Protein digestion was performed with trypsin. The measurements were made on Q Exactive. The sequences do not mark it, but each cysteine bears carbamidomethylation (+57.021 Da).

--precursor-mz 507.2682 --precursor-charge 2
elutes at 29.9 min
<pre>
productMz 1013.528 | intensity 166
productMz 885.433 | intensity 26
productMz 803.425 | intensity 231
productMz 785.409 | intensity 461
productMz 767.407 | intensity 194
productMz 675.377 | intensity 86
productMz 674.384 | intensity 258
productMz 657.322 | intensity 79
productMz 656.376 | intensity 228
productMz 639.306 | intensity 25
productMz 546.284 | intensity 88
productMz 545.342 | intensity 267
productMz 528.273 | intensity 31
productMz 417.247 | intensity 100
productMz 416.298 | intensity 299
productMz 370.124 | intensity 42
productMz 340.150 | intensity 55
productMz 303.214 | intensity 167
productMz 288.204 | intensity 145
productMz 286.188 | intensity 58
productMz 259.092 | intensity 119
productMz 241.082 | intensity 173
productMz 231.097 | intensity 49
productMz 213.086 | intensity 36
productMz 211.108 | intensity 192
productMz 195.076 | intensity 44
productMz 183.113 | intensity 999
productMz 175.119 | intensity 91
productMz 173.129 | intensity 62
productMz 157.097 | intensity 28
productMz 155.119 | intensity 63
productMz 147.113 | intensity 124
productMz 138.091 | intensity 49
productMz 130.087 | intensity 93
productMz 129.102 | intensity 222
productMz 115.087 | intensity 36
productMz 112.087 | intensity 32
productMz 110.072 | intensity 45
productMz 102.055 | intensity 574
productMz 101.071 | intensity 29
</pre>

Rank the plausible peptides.
  (pyro)-QVEEEIRK [confident]

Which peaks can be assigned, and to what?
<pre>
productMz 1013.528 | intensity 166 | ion precursor
productMz 885.433 | intensity 26 | ion unassigned
productMz 803.425 | intensity 231 | ion y6
productMz 785.409 | intensity 461 | ion y6-H2O
productMz 767.407 | intensity 194 | ion unassigned
productMz 675.377 | intensity 86 | ion unassigned
productMz 674.384 | intensity 258 | ion y5
productMz 657.322 | intensity 79 | ion unassigned
productMz 656.376 | intensity 228 | ion y5-H2O
productMz 639.306 | intensity 25 | ion unassigned
productMz 546.284 | intensity 88 | ion unassigned
productMz 545.342 | intensity 267 | ion y4
productMz 528.273 | intensity 31 | ion unassigned
productMz 417.247 | intensity 100 | ion unassigned
productMz 416.298 | intensity 299 | ion y3
productMz 370.124 | intensity 42 | ion unassigned
productMz 340.150 | intensity 55 | ion b3
productMz 303.214 | intensity 167 | ion y2
productMz 288.204 | intensity 145 | ion unassigned
productMz 286.188 | intensity 58 | ion y2-NH3
productMz 259.092 | intensity 119 | ion EE internal
productMz 241.082 | intensity 173 | ion EE-H2O internal
productMz 231.097 | intensity 49 | ion EE-CO internal
productMz 213.086 | intensity 36 | ion unassigned
productMz 211.108 | intensity 192 | ion b2
productMz 195.076 | intensity 44 | ion unassigned
productMz 183.113 | intensity 999 | ion a2
productMz 175.119 | intensity 91 | ion unassigned
productMz 173.129 | intensity 62 | ion unassigned
productMz 157.097 | intensity 28 | ion unassigned
productMz 155.119 | intensity 63 | ion unassigned
productMz 147.113 | intensity 124 | ion y1
productMz 138.091 | intensity 49 | ion unassigned
productMz 130.087 | intensity 93 | ion y1-NH3
productMz 129.102 | intensity 222 | ion y1-H2O
productMz 115.087 | intensity 36 | ion unassigned
productMz 112.087 | intensity 32 | ion imm R-NH3
productMz 110.072 | intensity 45 | ion unassigned
productMz 102.055 | intensity 574 | ion imm E
productMz 101.071 | intensity 29 | ion imm Q
</pre>